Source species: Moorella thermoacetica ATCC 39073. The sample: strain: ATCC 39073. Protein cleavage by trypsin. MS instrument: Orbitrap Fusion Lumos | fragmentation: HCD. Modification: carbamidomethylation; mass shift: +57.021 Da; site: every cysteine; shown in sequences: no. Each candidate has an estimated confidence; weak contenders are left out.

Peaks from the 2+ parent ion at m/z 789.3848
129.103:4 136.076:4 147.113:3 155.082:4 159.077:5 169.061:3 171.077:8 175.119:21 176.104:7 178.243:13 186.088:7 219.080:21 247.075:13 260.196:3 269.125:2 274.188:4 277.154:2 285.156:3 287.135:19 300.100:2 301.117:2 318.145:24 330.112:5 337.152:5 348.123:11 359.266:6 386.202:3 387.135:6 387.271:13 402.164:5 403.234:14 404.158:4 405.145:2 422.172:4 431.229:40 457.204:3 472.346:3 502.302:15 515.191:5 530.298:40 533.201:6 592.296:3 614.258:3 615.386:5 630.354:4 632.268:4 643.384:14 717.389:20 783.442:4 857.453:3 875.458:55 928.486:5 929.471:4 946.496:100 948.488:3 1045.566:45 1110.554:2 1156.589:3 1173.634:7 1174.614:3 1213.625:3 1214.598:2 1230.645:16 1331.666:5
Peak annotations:
175.12  y1 +R
274.19  y2 +V
387.27  y3 +L
502.30  y4 +D
630.35  y5 +Q
717.39  y6 +S
875.46  y8 +SA
946.50  y9 +A
1045.57  y10 +V
1173.63  y11 +Q
1230.65  y12 +G
247.08  b2 +DM
348.12  b3 +T
405.15  b4 +G
533.20  b5 +Q
632.27  b6 +V
386.20  y7-NH3^2+
857.45  y8-H2O
928.49  y9-H2O
929.47  y9-NH3
1156.59  y11-NH3
1213.63  y12-NH3
330.11  b3-H2O
387.14  b4-H2O
515.19  b5-H2O
614.26  b6-H2O
219.08  a2
159.08  internal TG
186.09  internal GQ
269.13  internal TGQ-H2O
285.16  internal GQV
287.14  internal TGQ
402.16  internal ASQD
First choice: DMTGQVASASQDLVR
Estimated probability: 99%
PTMs: none
Molecular formula: C63H108N20O25S
Monoisotopic mass: 1576.7515 Da
Precursor error: +2.2 ppm
Share of listed intensity explained: 65%
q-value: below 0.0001